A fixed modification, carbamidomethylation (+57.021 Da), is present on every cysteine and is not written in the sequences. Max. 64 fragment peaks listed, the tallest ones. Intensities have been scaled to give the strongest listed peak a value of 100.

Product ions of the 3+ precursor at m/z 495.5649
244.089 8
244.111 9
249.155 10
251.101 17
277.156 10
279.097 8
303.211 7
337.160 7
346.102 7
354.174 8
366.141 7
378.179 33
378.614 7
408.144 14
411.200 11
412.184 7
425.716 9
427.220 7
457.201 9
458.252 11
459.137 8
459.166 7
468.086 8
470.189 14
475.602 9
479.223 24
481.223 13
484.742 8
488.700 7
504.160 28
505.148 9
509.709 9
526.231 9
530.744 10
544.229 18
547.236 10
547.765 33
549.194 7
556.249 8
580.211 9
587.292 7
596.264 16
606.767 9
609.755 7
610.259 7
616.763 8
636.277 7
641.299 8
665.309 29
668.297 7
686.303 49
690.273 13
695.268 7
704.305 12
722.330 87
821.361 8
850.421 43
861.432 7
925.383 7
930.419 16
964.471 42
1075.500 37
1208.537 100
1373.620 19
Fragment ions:
mz,ion
378.179,y3 +CAK
479.223,y4 +T
665.309,y5 +W
722.330,y6 +G
850.421,y7 +K
425.716,y7 2+
964.471,y8 +N
1208.537,y10 +DE
686.303,y11 2+ +Y
277.156,b2 +IY
1075.500,y9-H2O
596.264,y10-NH3 2+
251.101,int(YD-CO)
279.097,int(YD)
Suggested sequence: IYDENKGWTCAK
Conf.: 99%
Other possibilities: nothing close
Modifications: only the fixed ones | Molecular formula: C65H97N17O21S | Monoisotopic mass: 1483.6766 Da | Error: -2.5 ppm | Intensity explained: 50% | Bond coverage: 8 of 11 | Neutral mass: 1483.673 Da

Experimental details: The origin of the sample is Caulobacter vibrioides NA1000. Conditions of this sample: strain: NA1000; material: whole cells. Digested with trypsin. Instrument: timsTOF Pro.